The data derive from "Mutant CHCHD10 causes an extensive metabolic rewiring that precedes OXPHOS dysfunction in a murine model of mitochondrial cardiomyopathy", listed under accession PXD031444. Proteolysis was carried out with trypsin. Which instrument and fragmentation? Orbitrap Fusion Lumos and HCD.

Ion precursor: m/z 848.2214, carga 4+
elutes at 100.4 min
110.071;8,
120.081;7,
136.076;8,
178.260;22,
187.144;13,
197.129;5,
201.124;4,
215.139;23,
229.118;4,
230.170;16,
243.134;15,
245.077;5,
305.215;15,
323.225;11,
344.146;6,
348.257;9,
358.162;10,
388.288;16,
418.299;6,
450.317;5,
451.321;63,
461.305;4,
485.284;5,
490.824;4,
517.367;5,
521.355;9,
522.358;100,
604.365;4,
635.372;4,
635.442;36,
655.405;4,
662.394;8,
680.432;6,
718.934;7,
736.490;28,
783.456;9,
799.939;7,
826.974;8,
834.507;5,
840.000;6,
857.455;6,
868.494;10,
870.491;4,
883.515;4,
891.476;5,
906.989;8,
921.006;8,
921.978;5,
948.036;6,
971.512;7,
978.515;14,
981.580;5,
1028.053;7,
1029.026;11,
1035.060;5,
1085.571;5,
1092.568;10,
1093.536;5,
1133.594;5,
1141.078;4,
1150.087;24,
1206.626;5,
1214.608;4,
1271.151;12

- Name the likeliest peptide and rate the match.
  LEDEC[Carbamidomethyl]SELK[TMTpro]K[TMTpro]DIDDLELTLAK[TMTpro]
ID confidence: confident, 99%

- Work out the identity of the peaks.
  451.321 is y1; 522.358 is y2; 635.442 is y3; 736.490 is y4; 243.134 is b2; 358.162 is b3; 921.006 is b10^2+; 978.515 is b11^2+; 1035.060 is b12^2+; 1092.568 is b13^2+; 1150.087 is b14^2+; 1206.626 is b15^2+; 1271.151 is b16^2+; 1141.078 is b14-H2O^2+; 215.139 is a2; 201.124 is DI-CO internal; 229.118 is DI internal; 245.077 is ED internal; 344.146 is DID internal; 305.215 is cleaved tag

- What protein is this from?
  Myosin-2 (Myh2, G3UW82), residues 950 to 970 (shared; other genes: 5).

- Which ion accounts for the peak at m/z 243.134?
  m/z 243.134 = b2; the first 2 residues (LE), charge 1+.